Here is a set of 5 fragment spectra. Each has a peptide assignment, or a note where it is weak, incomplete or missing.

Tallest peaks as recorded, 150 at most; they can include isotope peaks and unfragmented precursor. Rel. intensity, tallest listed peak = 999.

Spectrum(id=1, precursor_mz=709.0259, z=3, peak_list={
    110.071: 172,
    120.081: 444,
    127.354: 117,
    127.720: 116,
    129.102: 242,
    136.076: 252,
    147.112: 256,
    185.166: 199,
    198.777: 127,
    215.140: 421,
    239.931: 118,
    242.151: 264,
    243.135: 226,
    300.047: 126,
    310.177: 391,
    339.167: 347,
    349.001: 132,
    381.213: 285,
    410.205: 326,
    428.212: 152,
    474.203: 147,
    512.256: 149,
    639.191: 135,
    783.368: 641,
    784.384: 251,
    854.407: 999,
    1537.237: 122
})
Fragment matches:
147.112  y1 +K
310.177  y2 +Y
381.213  y3 +A
512.256  y4 +M
783.368  y7 +GVD
854.407  y8 +A
243.135  b2 +EI
428.212  b4 +NA
129.102  y1-H2O
784.384  y15-NH3++
339.167  b3-H2O
410.205  b4-H2O
215.140  a2
242.151  internal-LQ
120.081  Imm-F
136.076  Imm-Y
Interpretation: EINALEFAAALQAGVDMAYK (prob. 90%)
Mods: none
Molecular formula: C95H149N23O30S
Bond coverage: 8 of 19
Protein: Protein YloV (yloV, O34751)
Observed mass: 2124.056 Da

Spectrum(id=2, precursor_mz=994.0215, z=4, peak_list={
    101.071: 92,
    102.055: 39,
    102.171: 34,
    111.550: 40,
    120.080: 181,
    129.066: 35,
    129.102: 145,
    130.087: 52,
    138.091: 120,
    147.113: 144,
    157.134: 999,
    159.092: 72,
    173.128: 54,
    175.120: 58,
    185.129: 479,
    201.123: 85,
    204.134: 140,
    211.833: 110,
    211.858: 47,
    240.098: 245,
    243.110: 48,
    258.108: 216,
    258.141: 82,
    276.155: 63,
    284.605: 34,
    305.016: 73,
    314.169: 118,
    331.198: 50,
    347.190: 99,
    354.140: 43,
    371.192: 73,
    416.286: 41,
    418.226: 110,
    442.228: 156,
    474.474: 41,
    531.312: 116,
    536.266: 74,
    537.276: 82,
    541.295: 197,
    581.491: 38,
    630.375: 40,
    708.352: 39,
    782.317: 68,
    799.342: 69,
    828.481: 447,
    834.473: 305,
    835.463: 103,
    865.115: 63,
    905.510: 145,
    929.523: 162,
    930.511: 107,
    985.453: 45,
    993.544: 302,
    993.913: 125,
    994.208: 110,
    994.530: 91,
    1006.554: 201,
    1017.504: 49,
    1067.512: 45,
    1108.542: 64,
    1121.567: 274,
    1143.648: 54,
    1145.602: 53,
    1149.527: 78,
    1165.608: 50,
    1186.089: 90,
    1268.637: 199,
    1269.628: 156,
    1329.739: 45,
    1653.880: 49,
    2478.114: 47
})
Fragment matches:
147.113  y1 +K
276.155  y2 +E
347.190  y3 +A
418.226  y4 +A
531.312  y5 +L
630.375  y6 +V
834.473  y8 +GF
905.510  y9 +A
1006.554  y10 +T
1121.567  y11 +D
1268.637  y12 +F
1653.880  y16
1186.089  y22++
185.129  b2 +AI
314.169  b3 +E
442.228  b4 +Q
541.295  b5 +V
129.102  y1-H2O
130.087  y1-NH3
258.141  y2-H2O
157.134  a2
129.066  internal-AG
240.098  internal-EQ-H2O
258.108  internal-EQ
354.140  internal-SEH
371.192  internal-IEQ
101.071  Imm-Q
102.055  Imm-E
120.080  Imm-F
Interpretation: AIEQVLQSEHIQLLGVHC[+71.0371]HIGSQIFDTAGFVLAAEK (prob. 90%)
Protein: Diaminopimelate decarboxylase (lysA, P23630)
Observed mass: 3972.057 Da

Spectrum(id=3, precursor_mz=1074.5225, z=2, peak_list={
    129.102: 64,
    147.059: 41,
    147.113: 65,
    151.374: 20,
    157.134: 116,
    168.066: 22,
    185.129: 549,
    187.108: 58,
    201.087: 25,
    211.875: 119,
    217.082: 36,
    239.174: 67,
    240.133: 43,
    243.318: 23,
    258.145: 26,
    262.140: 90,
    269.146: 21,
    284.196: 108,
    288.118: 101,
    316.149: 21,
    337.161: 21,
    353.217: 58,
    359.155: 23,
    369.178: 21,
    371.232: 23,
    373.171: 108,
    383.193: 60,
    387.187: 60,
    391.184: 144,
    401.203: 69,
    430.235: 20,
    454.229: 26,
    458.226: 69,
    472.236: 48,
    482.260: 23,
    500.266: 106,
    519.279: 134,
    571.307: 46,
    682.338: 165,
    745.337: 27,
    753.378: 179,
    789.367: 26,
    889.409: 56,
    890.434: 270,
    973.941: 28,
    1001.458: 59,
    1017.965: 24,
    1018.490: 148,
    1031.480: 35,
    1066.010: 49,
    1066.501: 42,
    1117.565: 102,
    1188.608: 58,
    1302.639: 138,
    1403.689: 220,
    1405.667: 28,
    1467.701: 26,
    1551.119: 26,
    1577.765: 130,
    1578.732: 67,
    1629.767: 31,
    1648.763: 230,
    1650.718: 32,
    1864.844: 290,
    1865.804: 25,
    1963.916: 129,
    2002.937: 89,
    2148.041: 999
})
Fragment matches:
147.113  y1 +K
262.140  y2 +D
391.184  y3 +E
519.279  y4 +K
682.338  y5 +Y
753.378  y6 +A
890.434  y7 +H
1018.490  y8 +Q
1117.565  y9 +V
1188.608  y10 +A
1302.639  y11 +N
1403.689  y12 +T
789.367  y13++ +C[+71.0371]
1648.763  y14 +A
889.409  y15++ +E
1864.844  y16 +S
1963.916  y17 +V
1017.965  y18++ +A
185.129  b2 +IA
284.196  b3 +V
371.232  b4 +S
500.266  b5 +E
571.307  b6 +A
1031.480  b10
1629.767  b15
1001.458  b18++ +KED
129.102  y1-H2O
373.171  y3-H2O
973.941  y17-NH3++
353.217  b4-H2O
482.260  b5-H2O
157.134  a2
1066.010  prec-NH3++
2148.041  prec
187.108  internal-VS
201.087  internal-EA
217.082  internal-SE
240.133  internal-KE-H2O
258.145  internal-KE
288.118  internal-SEA
316.149  internal-VSE
337.161  internal-QHA
387.187  internal-AVSE
Interpretation: IAVSEAC[+71.0371]TNAVQHAYKEDK (prob. 90%)
Protein: Serine-protein kinase RsbW (rsbW, P17904)
Observed mass: 2147.030 Da

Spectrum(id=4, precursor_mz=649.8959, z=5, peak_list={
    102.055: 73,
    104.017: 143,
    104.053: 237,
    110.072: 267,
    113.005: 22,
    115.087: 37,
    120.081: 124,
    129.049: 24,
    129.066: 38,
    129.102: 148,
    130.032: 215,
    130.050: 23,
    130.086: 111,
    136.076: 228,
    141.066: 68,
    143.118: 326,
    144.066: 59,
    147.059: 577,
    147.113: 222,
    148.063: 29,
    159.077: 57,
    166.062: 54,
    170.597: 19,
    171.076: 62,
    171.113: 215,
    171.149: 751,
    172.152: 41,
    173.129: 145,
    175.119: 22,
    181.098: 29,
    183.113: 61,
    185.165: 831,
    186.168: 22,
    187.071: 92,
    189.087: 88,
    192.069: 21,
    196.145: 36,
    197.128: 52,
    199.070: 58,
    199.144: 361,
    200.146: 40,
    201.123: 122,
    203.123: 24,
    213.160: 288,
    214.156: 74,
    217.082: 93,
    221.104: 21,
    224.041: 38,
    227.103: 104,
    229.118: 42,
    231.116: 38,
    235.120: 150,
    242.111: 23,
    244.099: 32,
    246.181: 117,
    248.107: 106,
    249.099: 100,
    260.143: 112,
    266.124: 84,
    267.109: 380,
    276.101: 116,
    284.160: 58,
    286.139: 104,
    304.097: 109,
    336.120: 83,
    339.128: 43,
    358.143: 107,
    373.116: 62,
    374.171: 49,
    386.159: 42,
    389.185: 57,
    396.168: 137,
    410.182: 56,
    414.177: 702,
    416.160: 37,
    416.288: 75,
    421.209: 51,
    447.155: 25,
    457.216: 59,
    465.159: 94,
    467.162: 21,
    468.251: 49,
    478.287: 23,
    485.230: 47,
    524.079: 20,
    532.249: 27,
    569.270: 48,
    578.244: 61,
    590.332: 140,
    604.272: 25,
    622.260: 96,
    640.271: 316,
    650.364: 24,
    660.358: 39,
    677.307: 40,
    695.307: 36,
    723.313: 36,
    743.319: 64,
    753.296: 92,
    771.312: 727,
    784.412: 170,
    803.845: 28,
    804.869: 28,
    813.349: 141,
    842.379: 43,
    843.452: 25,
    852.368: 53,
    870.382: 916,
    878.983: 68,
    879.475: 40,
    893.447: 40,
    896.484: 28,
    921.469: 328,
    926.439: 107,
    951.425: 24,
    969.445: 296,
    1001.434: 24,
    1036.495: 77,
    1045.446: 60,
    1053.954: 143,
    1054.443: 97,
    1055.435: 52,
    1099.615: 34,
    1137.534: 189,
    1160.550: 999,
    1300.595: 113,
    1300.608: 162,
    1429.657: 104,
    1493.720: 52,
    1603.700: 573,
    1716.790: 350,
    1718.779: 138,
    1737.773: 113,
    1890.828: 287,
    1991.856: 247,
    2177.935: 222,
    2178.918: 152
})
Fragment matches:
147.113  y1 +K
246.181  y2 +V
416.288  y4 +GL
590.332  y5 +C[+71.0371]
784.412  y7 +GH
921.469  y8 +H
1036.495  y9 +D
1137.534  y10 +T
569.270  y10++
1300.608  y11 +Y
1429.657  y12 +E
1603.700  y13 +C[+71.0371]
1716.790  y14 +L
1890.828  y15 +C[+71.0371]
1991.856  y16 +T
1053.954  y17++ +D
2177.935  y18 +A
267.109  b2 +EH
414.177  b3 +F
640.271  b5 +PE
771.312  b6 +M
386.159  b6++
870.382  b7 +V
969.445  b8 +V
485.230  b8++
129.102  y1-H2O
130.086  y1-NH3
1045.446  y17-NH3++
249.099  b2-H2O
396.168  b3-H2O
622.260  b5-H2O
753.296  b6-H2O
852.368  b7-H2O
102.055  a1
743.319  a6
143.118  internal-VA-CO
159.077  internal-AD-CO
171.113  internal-VA
171.149  internal-VV-CO
185.165  internal-LV-CO
187.071  internal-AD
189.087  internal-DT-CO
199.070  internal-DT-H2O
199.144  internal-VV
203.123  internal-MV-CO
213.160  internal-LV
217.082  internal-DT
227.103  internal-PE
231.116  internal-MV
248.107  internal-TC[+71.0371]-CO
276.101  internal-TC[+71.0371]
286.139  internal-VAD
304.097  internal-C[+71.0371]E
358.143  internal-PEM
374.171  internal-FPE
389.185  internal-TC[+71.0371]L
467.162  internal-C[+71.0371]EY
104.053  Imm-M
110.072  Imm-H
120.081  Imm-F
136.076  Imm-Y
172.152  internal-VV-CO M+1
186.168  internal-LV-CO M+1
200.146  internal-VV M+1
Interpretation: EHFPEMVVVADTC[+71.0371]LC[+71.0371]EYTDHGHC[+71.0371]GLVK (prob. 90%)
Protein: Delta-aminolevulinic acid dehydratase (hemB, P30950)
Observed mass: 3244.443 Da

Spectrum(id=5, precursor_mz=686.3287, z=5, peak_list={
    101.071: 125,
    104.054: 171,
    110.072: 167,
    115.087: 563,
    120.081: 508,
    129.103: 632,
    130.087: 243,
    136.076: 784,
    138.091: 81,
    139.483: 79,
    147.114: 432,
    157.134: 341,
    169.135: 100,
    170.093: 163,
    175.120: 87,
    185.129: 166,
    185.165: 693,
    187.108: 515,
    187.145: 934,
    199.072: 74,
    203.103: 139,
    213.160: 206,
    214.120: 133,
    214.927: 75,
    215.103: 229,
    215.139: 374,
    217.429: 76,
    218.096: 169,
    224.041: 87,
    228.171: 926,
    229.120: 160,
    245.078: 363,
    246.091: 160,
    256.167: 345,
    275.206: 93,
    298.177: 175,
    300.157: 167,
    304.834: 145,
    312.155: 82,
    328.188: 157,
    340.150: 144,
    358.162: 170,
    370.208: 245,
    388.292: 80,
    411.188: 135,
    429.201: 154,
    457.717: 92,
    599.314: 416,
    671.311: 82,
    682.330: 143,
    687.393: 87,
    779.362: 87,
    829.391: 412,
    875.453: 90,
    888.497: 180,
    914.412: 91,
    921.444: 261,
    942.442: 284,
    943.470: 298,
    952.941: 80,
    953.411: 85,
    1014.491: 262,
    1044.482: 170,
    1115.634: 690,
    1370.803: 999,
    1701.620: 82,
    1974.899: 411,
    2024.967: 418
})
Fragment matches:
147.114  y1 +K
275.206  y2 +K
388.292  y3 +L
875.453  y7
1974.899  y16
1044.482  y17++ +L
829.391  y21+++
213.160  b2 +VL
328.188  b3 +D
779.362  b7
942.442  b8 +Y
129.103  y1-H2O
130.087  y1-NH3
185.165  a2
300.157  internal-ALD
340.150  internal-LDE-H2O
358.162  internal-LDE
104.054  Imm-M
110.072  Imm-H
120.081  Imm-F
136.076  Imm-Y
Interpretation: VLDEHANYALDVLADM[Oxidation]FFHSTFDENELKK (prob. 70%); alternatively VLDEHANYALDVLADMFFH[Oxidation]STFDENELKK (prob. 20%)
Positional isomers that this scan does not fully resolve.
Protein: Uncharacterized zinc protease YmxG (ymxG, Q04805)
Observed mass: 3426.607 Da

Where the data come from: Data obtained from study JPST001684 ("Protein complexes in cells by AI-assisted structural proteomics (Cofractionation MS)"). This sample is of Bacillus subtilis subsp. subtilis str. 168 origin. The proteins underwent trypsin digestion. Measured on Q Exactive.